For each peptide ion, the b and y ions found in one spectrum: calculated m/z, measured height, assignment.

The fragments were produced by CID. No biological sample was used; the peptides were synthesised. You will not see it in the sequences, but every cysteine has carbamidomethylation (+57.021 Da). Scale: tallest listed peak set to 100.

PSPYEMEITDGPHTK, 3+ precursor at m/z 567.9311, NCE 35
m/z 185.092 intensité 7 b(2)
m/z 248.160 intensité 2 y(2)
m/z 270.150 intensité 5 y(5)^2+
m/z 378.188 intensité 4 y(7)^2+
m/z 385.219 intensité 1 y(3)
m/z 434.730 intensité 6 y(8)^2+
m/z 445.208 intensité 3 b(4)
m/z 482.272 intensité 6 y(4)
m/z 499.251 intensité 3 y(9)^2+
m/z 539.294 intensité 14 y(5)
m/z 574.251 intensité 3 b(5)
m/z 629.293 intensité 3 y(11)^2+
m/z 654.321 intensité 9 y(6)
m/z 705.291 intensité 8 b(6)
m/z 710.824 intensité 3 y(12)^2+
m/z 727.816 intensité 5 b(13)^2+
m/z 755.368 intensité 15 y(7)
m/z 759.351 intensité 100 y(13)^2+
m/z 778.340 intensité 4 b(14)^2+
m/z 802.867 intensité 14 y(14)^2+
m/z 834.334 intensité 13 b(7)
m/z 868.452 intensité 4 y(8)
m/z 947.418 intensité 3 b(8)
m/z 997.495 intensité 2 y(9)
m/z 1163.493 intensité 2 b(10)

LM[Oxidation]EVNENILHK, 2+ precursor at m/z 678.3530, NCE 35
m/z 261.127 intensité 26 b(2)
m/z 284.172 intensité 16 y(2)
m/z 312.695 intensité 4 y(5)^2+
m/z 390.169 intensité 20 b(3)
m/z 397.256 intensité 30 y(3)
m/z 483.772 intensité 4 y(8)^2+
m/z 489.238 intensité 20 b(4)
m/z 510.340 intensité 16 y(4)
m/z 548.293 intensité 30 y(9)^2+
m/z 603.281 intensité 26 b(5)
m/z 605.300 intensité 14 b(10)^2+
m/z 621.811 intensité 40 y(10)^2+
m/z 624.383 intensité 32 y(5)
m/z 732.323 intensité 10 b(6)
m/z 753.425 intensité 22 y(6)
m/z 846.366 intensité 6 b(7)
m/z 867.468 intensité 84 y(7)
m/z 959.450 intensité 16 b(8)
m/z 966.537 intensité 40 y(8)
m/z 1072.534 intensité 12 b(9)
m/z 1095.579 intensité 100 y(9)
m/z 1209.593 intensité 30 b(10)
m/z 1242.615 intensité 2 y(10)

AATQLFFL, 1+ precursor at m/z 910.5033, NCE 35
m/z 372.188 intensité 4 b(4)
m/z 485.272 intensité 13 b(5)
m/z 539.323 intensité 3 y(4)
m/z 632.340 intensité 60 b(6)
m/z 667.381 intensité 4 y(5)
m/z 768.429 intensité 8 y(6)
m/z 779.409 intensité 100 b(7)

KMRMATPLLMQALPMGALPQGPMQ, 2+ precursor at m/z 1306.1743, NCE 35
m/z 375.170 intensité 1 y(3)
m/z 432.191 intensité 10 y(4)
m/z 560.250 intensité 1 y(5)
m/z 657.302 intensité 81 y(6)
m/z 686.867 intensité 7 b(12)^2+
m/z 719.369 intensité 9 b(6)
m/z 743.409 intensité 9 b(13)^2+
m/z 770.387 intensité 11 y(7)
m/z 857.455 intensité 2 b(15)^2+
m/z 885.966 intensité 4 b(16)^2+
m/z 898.445 intensité 2 y(9)
m/z 921.485 intensité 12 b(17)^2+
m/z 929.506 intensité 5 b(8)
m/z 978.027 intensité 20 b(18)^2+
m/z 1026.553 intensité 3 b(19)^2+
m/z 1042.590 intensité 10 b(9)
m/z 1090.582 intensité 13 b(20)^2+
m/z 1119.093 intensité 13 b(21)^2+
m/z 1126.538 intensité 51 y(11)
m/z 1173.630 intensité 13 b(10)
m/z 1233.140 intensité 5 b(23)^2+
m/z 1239.622 intensité 7 y(12)
m/z 1242.127 intensité 3 y(23)^2+
m/z 1372.726 intensité 18 b(12)
m/z 1438.718 intensité 1 y(14)
m/z 1485.810 intensité 100 b(13)
m/z 1582.863 intensité 1 b(14)
m/z 1713.903 intensité 9 b(15)
m/z 1770.925 intensité 4 b(16)
m/z 1841.962 intensité 10 b(17)
m/z 1892.979 intensité 2 y(18)
m/z 1955.046 intensité 59 b(18)

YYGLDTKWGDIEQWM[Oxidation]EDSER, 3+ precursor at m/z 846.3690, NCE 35
m/z 253.614 intensité 2 y(4)^2+
m/z 304.162 intensité 3 y(2)
m/z 327.134 intensité 16 b(2)
m/z 384.155 intensité 8 b(3)
m/z 391.194 intensité 13 y(3)
m/z 421.208 intensité 1 b(7)^2+
m/z 484.693 intensité 5 y(7)^2+
m/z 497.239 intensité 7 b(4)
m/z 506.221 intensité 12 y(4)
m/z 514.248 intensité 3 b(8)^2+
m/z 548.722 intensité 6 y(8)^2+
m/z 600.272 intensité 7 b(10)^2+
m/z 612.266 intensité 10 b(5)
m/z 613.243 intensité 8 y(9)^2+
m/z 635.263 intensité 30 y(5)
m/z 656.814 intensité 8 b(11)^2+
m/z 669.785 intensité 4 y(10)^2+
m/z 713.314 intensité 15 b(6)
m/z 721.335 intensité 11 b(12)^2+
m/z 727.299 intensité 31 y(11)^2+
m/z 755.809 intensité 37 y(12)^2+
m/z 782.299 intensité 35 y(6)
m/z 785.365 intensité 16 b(13)^2+
m/z 878.404 intensité 14 b(14)^2+
m/z 912.896 intensité 4 y(14)^2+
m/z 951.922 intensité 14 b(15)^2+
m/z 963.420 intensité 19 y(15)^2+
m/z 968.378 intensité 31 y(7)
m/z 1016.443 intensité 21 b(16)^2+
m/z 1020.934 intensité 34 y(16)^2+
m/z 1027.488 intensité 9 b(8)
m/z 1073.957 intensité 11 b(17)^2+
m/z 1077.476 intensité 8 y(17)^2+
m/z 1084.510 intensité 4 b(9)
m/z 1096.436 intensité 23 y(8)
m/z 1105.987 intensité 100 y(18)^2+
m/z 1117.473 intensité 5 b(18)^2+
m/z 1181.994 intensité 3 b(19)^2+
m/z 1187.518 intensité 3 y(19)^2+
m/z 1199.537 intensité 5 b(10)
m/z 1225.479 intensité 13 y(9)
m/z 1312.621 intensité 8 b(11)
m/z 1338.563 intensité 1 y(10)
m/z 1441.663 intensité 6 b(12)
m/z 1510.611 intensité 1 y(12)
m/z 1569.722 intensité 3 b(13)

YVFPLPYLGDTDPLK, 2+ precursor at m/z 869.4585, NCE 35
m/z 263.139 intensité 4 b(2)
m/z 357.250 intensité 4 y(3)
m/z 410.207 intensité 7 b(3)
m/z 507.260 intensité 2 b(4)
m/z 559.790 intensité 8 y(10)^2+
m/z 573.324 intensité 3 y(5)
m/z 616.332 intensité 1 y(11)^2+
m/z 620.344 intensité 8 b(5)
m/z 664.858 intensité 28 y(12)^2+
m/z 738.393 intensité 100 y(13)^2+
m/z 745.373 intensité 6 y(7)
m/z 858.457 intensité 3 y(8)
m/z 993.544 intensité 4 b(8)
m/z 1021.520 intensité 2 y(9)
m/z 1118.573 intensité 47 y(10)
m/z 1165.593 intensité 1 b(10)
m/z 1231.657 intensité 3 y(11)
m/z 1328.710 intensité 66 y(12)
m/z 1381.667 intensité 4 b(12)
m/z 1475.778 intensité 8 y(13)

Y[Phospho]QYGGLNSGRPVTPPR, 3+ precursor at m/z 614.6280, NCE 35
m/z 333.700 intensité 5 y(6)^2+
m/z 369.224 intensité 2 y(3)
m/z 372.096 intensité 26 b(2)
m/z 411.751 intensité 2 y(7)^2+
m/z 440.262 intensité 6 y(8)^2+
m/z 470.272 intensité 5 y(4)
m/z 483.778 intensité 12 y(9)^2+
m/z 535.159 intensité 13 b(3)
m/z 540.799 intensité 22 y(10)^2+
m/z 569.341 intensité 2 y(5)
m/z 588.745 intensité 12 b(10)^2+
m/z 592.180 intensité 4 b(4)
m/z 597.341 intensité 19 y(11)^2+
m/z 625.852 intensité 11 y(12)^2+
m/z 649.202 intensité 2 b(5)
m/z 654.363 intensité 88 y(13)^2+
m/z 666.393 intensité 9 y(6)
m/z 686.806 intensité 2 b(12)^2+
m/z 735.894 intensité 100 y(14)^2+
m/z 762.286 intensité 5 b(6)
m/z 799.924 intensité 3 y(15)^2+
m/z 876.329 intensité 2 b(7)
m/z 879.516 intensité 1 y(8)
m/z 963.361 intensité 1 b(8)
m/z 1176.483 intensité 2 b(10)

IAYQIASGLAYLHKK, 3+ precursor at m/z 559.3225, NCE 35
m/z 185.128 intensité 4 b(2)
m/z 436.771 intensité 1 y(7)^2+
m/z 476.250 intensité 1 b(4)
m/z 508.798 intensité 1 y(9)^2+
m/z 544.317 intensité 6 y(10)^2+
m/z 589.334 intensité 2 b(5)
m/z 600.859 intensité 6 y(11)^2+
m/z 664.888 intensité 8 y(12)^2+
m/z 746.420 intensité 100 y(13)^2+
m/z 747.404 intensité 11 b(7)
m/z 781.938 intensité 31 y(14)^2+

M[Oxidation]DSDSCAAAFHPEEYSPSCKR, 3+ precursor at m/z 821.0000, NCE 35
m/z 263.070 intensité 12 b(2)
m/z 303.214 intensité 2 y(2)
m/z 324.168 intensité 2 y(5)^2+
m/z 350.102 intensité 4 b(3)
m/z 449.216 intensité 2 y(7)^2+
m/z 463.245 intensité 1 y(3)
m/z 465.129 intensité 11 b(4)
m/z 513.737 intensité 7 y(8)^2+
m/z 550.277 intensité 3 y(4)
m/z 552.161 intensité 7 b(5)
m/z 578.259 intensité 4 y(9)^2+
m/z 605.219 intensité 4 b(11)^2+
m/z 626.785 intensité 44 y(10)^2+
m/z 647.329 intensité 14 y(5)
m/z 653.745 intensité 4 b(12)^2+
m/z 695.314 intensité 34 y(11)^2+
m/z 712.191 intensité 7 b(6)
m/z 718.266 intensité 5 b(13)^2+
m/z 734.361 intensité 16 y(6)
m/z 768.849 intensité 39 y(12)^2+
m/z 783.228 intensité 14 b(7)
m/z 804.367 intensité 96 y(13)^2+
m/z 839.886 intensité 57 y(14)^2+
m/z 854.266 intensité 9 b(8)
m/z 864.319 intensité 3 b(15)^2+
m/z 875.404 intensité 56 y(15)^2+
m/z 897.425 intensité 8 y(7)
m/z 907.835 intensité 9 b(16)^2+
m/z 925.303 intensité 4 b(9)
m/z 955.420 intensité 50 y(16)^2+
m/z 956.362 intensité 15 b(17)^2+
m/z 998.936 intensité 84 y(17)^2+
m/z 999.878 intensité 26 b(18)^2+
m/z 1026.467 intensité 5 y(8)
m/z 1056.449 intensité 70 y(18)^2+
m/z 1072.371 intensité 7 b(10)
m/z 1099.965 intensité 100 y(19)^2+
m/z 1155.510 intensité 3 y(9)
m/z 1157.479 intensité 17 y(20)^2+
m/z 1209.430 intensité 11 b(11)
m/z 1252.563 intensité 25 y(10)
m/z 1389.622 intensité 2 y(11)

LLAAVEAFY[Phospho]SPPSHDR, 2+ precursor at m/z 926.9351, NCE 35
m/z 290.146 intensité 1 y(2)
m/z 298.213 intensité 2 b(3)
m/z 369.250 intensité 4 b(4)
m/z 427.205 intensité 4 y(3)
m/z 468.318 intensité 5 b(5)
m/z 514.237 intensité 5 y(4)
m/z 519.706 intensité 1 y(8)^2+
m/z 593.240 intensité 1 y(9)^2+
m/z 597.361 intensité 9 b(6)
m/z 611.290 intensité 14 y(5)
m/z 628.758 intensité 4 y(10)^2+
m/z 668.398 intensité 10 b(7)
m/z 693.280 intensité 5 y(11)^2+
m/z 708.342 intensité 100 y(6)
m/z 742.814 intensité 15 y(12)^2+
m/z 778.332 intensité 20 y(13)^2+
m/z 782.366 intensité 3 b(14)^2+
m/z 795.374 intensité 67 y(7)
m/z 813.851 intensité 32 y(14)^2+
m/z 815.466 intensité 11 b(8)
m/z 839.879 intensité 5 b(15)^2+
m/z 870.393 intensité 11 y(15)^2+
m/z 1038.404 intensité 53 y(8)
m/z 1058.496 intensité 22 b(9)
m/z 1145.528 intensité 22 b(10)
m/z 1185.472 intensité 61 y(9)
m/z 1242.581 intensité 4 b(11)
m/z 1256.510 intensité 54 y(10)
m/z 1339.633 intensité 1 b(12)
m/z 1385.552 intensité 29 y(11)
m/z 1426.665 intensité 1 b(13)
m/z 1484.621 intensité 9 y(12)
m/z 1555.658 intensité 2 y(13)
m/z 1563.724 intensité 4 b(14)
m/z 1626.695 intensité 2 y(14)
m/z 1678.751 intensité 10 b(15)

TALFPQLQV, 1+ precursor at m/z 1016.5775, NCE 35
m/z 359.229 intensité 2 y(3)
m/z 433.245 intensité 1 b(4)
m/z 584.340 intensité 100 y(5)
m/z 658.356 intensité 6 b(6)
m/z 731.409 intensité 27 y(6)
m/z 771.440 intensité 31 b(7)
m/z 844.493 intensité 10 y(7)
m/z 899.499 intensité 26 b(8)

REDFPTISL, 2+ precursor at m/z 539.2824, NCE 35
m/z 219.134 intensité 46 y(2)
m/z 332.218 intensité 6 y(3)
m/z 401.178 intensité 2 b(3)
m/z 430.219 intensité 10 b(7)^2+
m/z 473.735 intensité 86 b(8)^2+
m/z 530.318 intensité 61 y(5)
m/z 548.246 intensité 21 b(4)
m/z 746.347 intensité 13 b(6)
m/z 859.431 intensité 100 b(7)
m/z 946.463 intensité 11 b(8)

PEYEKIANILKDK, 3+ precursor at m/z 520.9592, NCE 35
m/z 227.103 intensité 18 b(2)
m/z 262.140 intensité 5 y(2)
m/z 365.727 intensité 2 y(6)^2+
m/z 380.697 intensité 5 b(6)^2+
m/z 390.235 intensité 9 y(3)
m/z 401.245 intensité 4 y(7)^2+
m/z 416.216 intensité 6 b(7)^2+
m/z 457.787 intensité 9 y(8)^2+
m/z 473.237 intensité 7 b(8)^2+
m/z 503.319 intensité 37 y(4)
m/z 529.779 intensité 3 b(9)^2+
m/z 586.356 intensité 11 y(10)^2+
m/z 616.403 intensité 9 y(5)
m/z 647.304 intensité 8 b(5)
m/z 650.369 intensité 7 b(11)^2+
m/z 667.888 intensité 100 y(11)^2+
m/z 707.882 intensité 25 b(12)^2+
m/z 730.446 intensité 8 y(6)
m/z 732.409 intensité 30 y(12)^2+
m/z 760.388 intensité 3 b(6)
m/z 801.483 intensité 9 y(7)
m/z 831.425 intensité 3 b(7)
m/z 914.567 intensité 4 y(8)
m/z 945.468 intensité 3 b(8)
m/z 1042.662 intensité 1 y(9)
m/z 1058.552 intensité 1 b(9)
m/z 1171.636 intensité 3 b(10)

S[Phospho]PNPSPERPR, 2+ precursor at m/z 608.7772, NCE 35
m/z 272.172 intensité 2 y(2)
m/z 327.688 intensité 1 y(5)^2+
m/z 379.101 intensité 2 b(3)
m/z 419.730 intensité 23 y(7)^2+
m/z 428.273 intensité 4 y(3)
m/z 476.752 intensité 79 y(8)^2+
m/z 525.278 intensité 100 y(9)^2+
m/z 654.368 intensité 3 y(5)
m/z 789.281 intensité 2 b(7)
m/z 838.453 intensité 6 y(7)
m/z 945.383 intensité 1 b(8)